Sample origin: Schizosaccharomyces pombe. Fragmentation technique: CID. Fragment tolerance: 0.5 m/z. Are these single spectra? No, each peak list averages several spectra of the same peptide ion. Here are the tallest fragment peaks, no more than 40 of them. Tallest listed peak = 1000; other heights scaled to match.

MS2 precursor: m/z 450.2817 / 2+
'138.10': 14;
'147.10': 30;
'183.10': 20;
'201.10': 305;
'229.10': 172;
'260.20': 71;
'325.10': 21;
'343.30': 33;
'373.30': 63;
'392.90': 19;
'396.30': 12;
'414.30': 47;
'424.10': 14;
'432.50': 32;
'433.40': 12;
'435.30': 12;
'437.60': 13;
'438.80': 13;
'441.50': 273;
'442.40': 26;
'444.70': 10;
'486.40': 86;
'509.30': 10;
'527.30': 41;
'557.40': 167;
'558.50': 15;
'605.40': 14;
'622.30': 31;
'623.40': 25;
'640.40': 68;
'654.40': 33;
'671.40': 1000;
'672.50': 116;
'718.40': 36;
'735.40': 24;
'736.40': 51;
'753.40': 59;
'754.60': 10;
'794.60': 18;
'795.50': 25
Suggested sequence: DLNALILK (near certain, 99%)
Elemental formula: C41H74N10O12; Calculated monoisotopic mass: 898.5488 Da; Backbone bonds with an ion: 6 of 7; Residues the ladder does not order: D1-L2
Ions assigned:
147.10	y_1+
201.10	a_2+
229.10	b_2+
260.20	y_2+
325.10	b_3-H2O+
343.30	b_3+
373.30	y_3+
414.30	b_4+
441.50	precursor-H2O++
486.40	y_4+
509.30	b_5-H2O+
527.30	b_5+
557.40	y_5+
558.50	y_5+ isotope
622.30	b_6-H2O+
640.40	b_6+
654.40	y_6-NH3+
671.40	y_6+
672.50	y_6+ isotope
735.40	b_7-H2O+
736.40	b_7-NH3+
753.40	b_7+
754.60	b_7+ isotope